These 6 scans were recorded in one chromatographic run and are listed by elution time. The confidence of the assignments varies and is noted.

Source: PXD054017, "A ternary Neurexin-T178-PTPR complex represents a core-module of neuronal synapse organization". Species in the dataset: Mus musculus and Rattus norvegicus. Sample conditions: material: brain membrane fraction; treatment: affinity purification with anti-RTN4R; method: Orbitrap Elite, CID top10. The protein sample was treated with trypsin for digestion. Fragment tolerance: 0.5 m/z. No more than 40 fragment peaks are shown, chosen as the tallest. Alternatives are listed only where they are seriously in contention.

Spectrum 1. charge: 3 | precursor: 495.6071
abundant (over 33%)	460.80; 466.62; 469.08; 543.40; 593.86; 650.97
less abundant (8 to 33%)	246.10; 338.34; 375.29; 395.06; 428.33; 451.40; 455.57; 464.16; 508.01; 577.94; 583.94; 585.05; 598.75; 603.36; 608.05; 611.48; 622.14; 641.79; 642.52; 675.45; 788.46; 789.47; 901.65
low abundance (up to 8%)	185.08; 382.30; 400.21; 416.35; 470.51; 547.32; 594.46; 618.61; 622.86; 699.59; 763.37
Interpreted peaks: y(2)+ 246.10; y(3)+ 375.29; y(4)+ 547.32; y(5)+ 675.45; y(5)++ 338.34; y(6)+ 788.46; y(6)++ 395.06; y(7)+ 901.65; y(7)++ 451.40; y(8)++ 508.01; y(9)++ 543.40; y(10)++ 593.86; y(11)++ 650.97; y(12)++ 699.59; y(12)+++ 466.62; b(2)+ 185.08; b(4)+ 400.21; y(10)-H2O++ 585.05; b(4)-H2O+ 382.30; b(11)-H2O++ 611.48; b(9)-H2O++ or y(12)-H2O+++ 460.80
First choice: SPNTAILIKD(cam)EAR
Est. probability: 45%
Other possibilities: SPNTAILIK(cam)DEAR, 15%; SPNTAILIKDE(cam)AR, 15%

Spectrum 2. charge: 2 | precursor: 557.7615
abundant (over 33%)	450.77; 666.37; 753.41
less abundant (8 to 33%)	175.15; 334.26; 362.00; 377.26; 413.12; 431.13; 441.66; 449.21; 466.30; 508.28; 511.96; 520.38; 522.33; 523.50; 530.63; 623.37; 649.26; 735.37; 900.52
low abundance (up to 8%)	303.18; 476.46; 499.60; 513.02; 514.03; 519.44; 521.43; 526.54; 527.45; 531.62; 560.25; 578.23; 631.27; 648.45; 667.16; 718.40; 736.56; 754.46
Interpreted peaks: y(1)+ 175.15; y(2)+ 303.18; y(3)+ 466.30; y(5)+ 666.37; y(6)+ 753.41; y(6)++ 377.26; y(7)+ 900.52; y(7)++ 450.77; y(8)++ 508.28; b(3)+ 362.00; b(4)+ 449.21; b(5)+ 578.23; b(6)+ 649.26; y(4)-NH3+ 520.38; y(5)-H2O+ 648.45; y(6)-H2O+ 735.37; b(4)-H2O+ 431.13; b(5)-H2O+ 560.25; b(6)-H2O+ 631.27; y(6)-H2O+ isotope 736.56; y(6)+ isotope 754.46
First choice: (fo)-ADFSEAYKR
Est. probability: 90%

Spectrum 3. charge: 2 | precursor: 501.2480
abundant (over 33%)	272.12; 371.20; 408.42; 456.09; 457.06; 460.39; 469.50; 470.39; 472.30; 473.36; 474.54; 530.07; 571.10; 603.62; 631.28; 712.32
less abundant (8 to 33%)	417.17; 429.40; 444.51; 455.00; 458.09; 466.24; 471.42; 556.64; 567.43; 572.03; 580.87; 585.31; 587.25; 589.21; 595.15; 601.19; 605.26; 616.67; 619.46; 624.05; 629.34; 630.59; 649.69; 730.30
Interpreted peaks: y(2)+ 272.12; y(3)+ 371.20; y(4)+ 472.30; y(5)+ 585.31; b(4)+ 417.17; b(6)+ 631.28; b(7)+ 730.30; b(7)-H2O+ 712.32; y(4)+ isotope 473.36
First choice: (fo)-GSDELTVPR
Est. probability: 80%

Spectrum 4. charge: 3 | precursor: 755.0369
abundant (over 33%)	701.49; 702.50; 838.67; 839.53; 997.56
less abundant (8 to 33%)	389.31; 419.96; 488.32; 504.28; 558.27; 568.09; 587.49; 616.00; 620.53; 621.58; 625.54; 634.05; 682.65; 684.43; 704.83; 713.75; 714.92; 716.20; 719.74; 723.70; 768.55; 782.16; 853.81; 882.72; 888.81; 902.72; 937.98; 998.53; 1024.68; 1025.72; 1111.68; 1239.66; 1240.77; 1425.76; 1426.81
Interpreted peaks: y(3)+ 389.31; y(4)+ 488.32; y(5)+ 587.49; y(6)+ 701.49; y(7)+ 838.67; y(7)++ 419.96; y(8)+ 1024.68; y(10)++ 634.05; y(14)++ 853.81; y(15)+++ 621.58; b(5)+ 558.27; b(7)+ 768.55; b(9)+ 997.56; b(10)+ 1111.68; b(11)+ 1239.66; b(11)++ 620.53; b(12)+ 1425.76; b(12)++ 713.75; b(13)++ 782.16; b(15)++ 888.81; b(16)++ 937.98; y(6)-NH3+ 684.43; y(9)-H2O++ 568.09; y(6)+ isotope 702.50; y(7)+ isotope 839.53; b(9)+ isotope 998.53; y(8)+ isotope 1025.72; b(11)+ isotope 1240.77; b(12)+ isotope 1426.81
First choice: (fo)-GNSDRPLNDNQWHNVVITR
Est. probability: 85%

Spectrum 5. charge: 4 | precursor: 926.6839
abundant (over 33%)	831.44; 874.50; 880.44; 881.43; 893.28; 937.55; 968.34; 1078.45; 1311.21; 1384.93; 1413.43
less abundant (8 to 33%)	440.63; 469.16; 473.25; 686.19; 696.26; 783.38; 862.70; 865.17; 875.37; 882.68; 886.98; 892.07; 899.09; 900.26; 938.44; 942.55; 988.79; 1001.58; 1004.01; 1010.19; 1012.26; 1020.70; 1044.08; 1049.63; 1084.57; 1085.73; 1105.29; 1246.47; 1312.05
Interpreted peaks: y(6)+ 696.26; y(7)+ 783.38; y(8)+ 880.44; y(8)++ 440.63; y(9)+ 937.55; y(9)++ 469.16; y(10)+ 1084.57; b(4)+ 473.25; b(9)+ 900.26; b(24)++ 1246.47; b(24)+++ 831.44; b(25)+++ 874.50; b(7)-H2O+ 686.19; b(18)-H2O++ 899.09; b(19)-H2O++ or b(27)+++ 942.55; y(8)+ isotope 881.43; y(9)+ isotope 938.44
First choice: (fo)-SEDLSSGVPKPPAASILHSHSYSDEFGPSGTDFTR
Est. probability: 35%

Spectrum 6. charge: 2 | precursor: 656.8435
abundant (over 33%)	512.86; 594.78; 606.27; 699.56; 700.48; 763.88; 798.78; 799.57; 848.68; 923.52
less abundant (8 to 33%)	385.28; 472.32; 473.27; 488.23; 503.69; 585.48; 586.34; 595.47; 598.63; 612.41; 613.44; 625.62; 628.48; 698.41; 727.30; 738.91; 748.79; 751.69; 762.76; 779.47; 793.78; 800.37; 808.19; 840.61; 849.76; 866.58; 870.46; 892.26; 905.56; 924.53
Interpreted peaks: y(4)+ 488.23; y(6)+ 779.47; y(7)+ 866.58; y(8)+ 923.52; y(9)++ 512.86; y(8)-H2O+ 905.56
First choice: (fo)-FLTGSYQVLEK
Est. probability: 80%